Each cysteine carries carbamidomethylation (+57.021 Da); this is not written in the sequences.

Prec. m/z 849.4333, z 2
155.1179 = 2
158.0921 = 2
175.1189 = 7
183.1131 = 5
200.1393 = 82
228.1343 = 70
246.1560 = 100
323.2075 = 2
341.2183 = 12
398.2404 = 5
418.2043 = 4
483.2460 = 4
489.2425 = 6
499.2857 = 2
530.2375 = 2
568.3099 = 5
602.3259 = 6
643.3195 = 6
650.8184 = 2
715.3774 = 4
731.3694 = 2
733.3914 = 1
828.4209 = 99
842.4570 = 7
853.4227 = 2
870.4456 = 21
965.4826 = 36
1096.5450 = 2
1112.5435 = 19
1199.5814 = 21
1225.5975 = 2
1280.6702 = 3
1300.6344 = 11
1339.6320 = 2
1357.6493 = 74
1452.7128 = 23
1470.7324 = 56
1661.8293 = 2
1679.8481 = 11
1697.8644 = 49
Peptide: NIIGTSFHPELAGDAR
Conf.: confident
Competing matches: none
Mass error: -0.7 ppm; Explained intensity: 96%; Bond coverage: 13 of 15; From protein: Pyridoxal 5'-phosphate synthase subunit PdxT (pdxT, A0A060HQ20); Residues: 180-195; Protein's organism: Nitrososphaera viennensis; Neutral mass: 1696.852 Da
Ion assignments: y(1) 175.1189; y(2) 246.1560; y(4) 418.2043; y(5) 489.2425; y(6) 602.3259; y(7) 731.3694; y(8) 828.4209; y(9) 965.4826; y(9)^2 483.2460; y(10) 1112.5435; y(11) 1199.5814; y(12) 1300.6344; y(12)^2 650.8184; y(13) 1357.6493; y(14) 1470.7324; b(2) 228.1343; b(3) 341.2183; b(4) 398.2404; b(5) 499.2857; b(7) 733.3914; b(8) 870.4456; b(10) 1096.5450; b(12) 1280.6702; b(14) 1452.7128; y(1)-17 158.0921; y(13)-18 1339.6320; b(3)-18 323.2075; b(6)-18 568.3099; b(7)-18 715.3774; b(8)-17 853.4227; a(2) 200.1393; a(8) 842.4570; precursor 1697.8644

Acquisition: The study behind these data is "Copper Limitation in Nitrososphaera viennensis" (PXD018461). Species of origin: Nitrososphaera viennensis EN76. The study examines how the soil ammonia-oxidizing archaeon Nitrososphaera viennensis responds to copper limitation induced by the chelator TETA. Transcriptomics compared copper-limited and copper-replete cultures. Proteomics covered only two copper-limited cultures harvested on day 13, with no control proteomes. The sample: strain: EN76; material: cells; treatment: copper limitation (TETA chelator); time: 13 days; extract: TRIzol protein extract. The enzyme used for digestion was trypsin. Instrument | Q Exactive Plus. Fragment peaks have been charge-reduced to 1+ wherever their charge could be determined.